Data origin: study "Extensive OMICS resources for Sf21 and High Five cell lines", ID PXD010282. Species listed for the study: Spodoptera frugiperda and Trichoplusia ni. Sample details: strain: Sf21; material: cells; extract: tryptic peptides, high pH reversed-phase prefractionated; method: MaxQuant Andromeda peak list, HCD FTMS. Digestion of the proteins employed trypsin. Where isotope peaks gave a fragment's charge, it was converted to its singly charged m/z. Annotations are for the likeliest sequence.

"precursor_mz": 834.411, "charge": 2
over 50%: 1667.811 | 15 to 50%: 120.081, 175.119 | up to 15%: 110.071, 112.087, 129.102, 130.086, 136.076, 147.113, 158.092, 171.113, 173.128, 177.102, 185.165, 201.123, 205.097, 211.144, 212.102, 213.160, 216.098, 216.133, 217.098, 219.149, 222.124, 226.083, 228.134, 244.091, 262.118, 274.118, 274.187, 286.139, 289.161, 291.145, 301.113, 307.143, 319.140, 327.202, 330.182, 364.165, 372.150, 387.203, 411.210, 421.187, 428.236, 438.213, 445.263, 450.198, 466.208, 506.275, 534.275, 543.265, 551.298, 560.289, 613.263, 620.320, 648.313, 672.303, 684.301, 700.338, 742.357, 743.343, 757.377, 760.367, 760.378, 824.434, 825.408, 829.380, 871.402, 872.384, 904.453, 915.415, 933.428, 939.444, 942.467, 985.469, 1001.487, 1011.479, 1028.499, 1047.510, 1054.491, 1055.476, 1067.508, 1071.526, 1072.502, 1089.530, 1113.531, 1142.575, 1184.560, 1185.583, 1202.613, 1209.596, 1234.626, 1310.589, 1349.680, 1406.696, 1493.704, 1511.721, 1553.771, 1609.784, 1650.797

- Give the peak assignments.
  112.087 = imm R-NH3, 120.081 = imm F, 158.092 = y1-NH3, 175.119 = y1, 262.118 = b3, 291.145 = a4, 319.140 = b4, 428.236 = y3-NH3, 438.213 = a5, 445.263 = y3, 466.208 = b5, 543.265 = y4-NH3, 560.289 = y4, 648.313 = b7-H2O, 672.303 = y5-NH3, 742.357 = y6-H2O, 743.343 = y6-NH3, 760.367 = y6, 825.408 = precursor-H2O^2+, 871.402 = y7-H2O, 872.384 = y7-NH3, 985.469 = y8-NH3, 1071.526 = y9-H2O, 1072.502 = y9-NH3, 1089.530 = y9, 1185.583 = y10-NH3, 1202.613 = y10, 1349.680 = y11, 1406.696 = y12, 1493.704 = b14, 1553.771 = y13, 1667.811 = precursor

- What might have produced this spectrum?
  GGFGFLSLEAEDNRR
Match probability: 0.99
Next best: none close

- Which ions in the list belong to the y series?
  y1, y3, y4, y6, y9, y10, y11, y12 and y13.

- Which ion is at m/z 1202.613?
  m/z 1202.613 is labelled y10, which refers to the last 10 residues (LSLEAEDNRR), charge 1+.

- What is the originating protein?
  Cold shock domain-containing protein E1 isoform X1 (LOC118261807, A0A9R0E6D1, Spodoptera frugiperda), residues 767 to 781; the same sequence is also encoded elsewhere (other genes: 1).

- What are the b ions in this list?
  b3, b4, b5 and b14.